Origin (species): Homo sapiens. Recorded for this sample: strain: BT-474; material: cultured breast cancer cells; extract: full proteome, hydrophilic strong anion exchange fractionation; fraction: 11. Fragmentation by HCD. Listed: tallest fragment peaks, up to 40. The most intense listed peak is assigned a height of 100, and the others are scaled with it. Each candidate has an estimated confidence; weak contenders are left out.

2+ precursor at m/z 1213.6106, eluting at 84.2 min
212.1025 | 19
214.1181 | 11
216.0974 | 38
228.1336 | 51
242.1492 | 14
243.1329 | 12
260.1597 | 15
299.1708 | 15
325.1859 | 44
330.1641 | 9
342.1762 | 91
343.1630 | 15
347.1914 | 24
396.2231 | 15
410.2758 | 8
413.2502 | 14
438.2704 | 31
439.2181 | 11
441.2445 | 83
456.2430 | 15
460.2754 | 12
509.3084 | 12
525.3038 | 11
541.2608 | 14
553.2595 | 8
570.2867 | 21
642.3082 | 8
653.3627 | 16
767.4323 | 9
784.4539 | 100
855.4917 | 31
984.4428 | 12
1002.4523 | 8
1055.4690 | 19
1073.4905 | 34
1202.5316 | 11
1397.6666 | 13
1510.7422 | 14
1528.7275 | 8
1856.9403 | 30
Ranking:
* [+43.0058]-ALNVEPDGTGLTC[+57.0215]SLAPNIISQL [0.90]
Molecular formula: C103H172N28O37S
Calculated mass: 2425.2159 Da
Precursor error: -3.8 ppm
Intensity explained: 81%
Protein: Peroxiredoxin-5, mitochondrial (PRDX5, P30044)
Position in protein: 192-214
Species: Homo sapiens
Observed mass: 2425.207 Da
Order taken from the database: A1-L2, P6-L15, P17-I19, Q22-L23
Peaks accounted for: {"260.1597": "y2", "347.1914": "y3", "460.2754": "y4", "784.4539": "y7", "855.4917": "y8", "1856.9403": "y18", "228.1336": "b2", "342.1762": "b3", "441.2445": "b4", "570.2867": "b5", "242.1492": "y2-H2O", "243.1329": "y2-NH3", "330.1641": "y3-NH3", "767.4323": "y7-NH3", "553.2595": "b5-NH3", "413.2502": "a4", "212.1025": "int(PN)", "214.1181": "int(NV)", "216.0974": "int(SQ)", "325.1859": "int(PNI)", "343.1630": "int(NVE)", "396.2231": "int(LAPN)", "438.2704": "int(PNII)", "456.2430": "int(LNVE)", "525.3038": "int(PNIIS)", "541.2608": "int(PDGTGL)", "653.3627": "int(PNIISQ)"}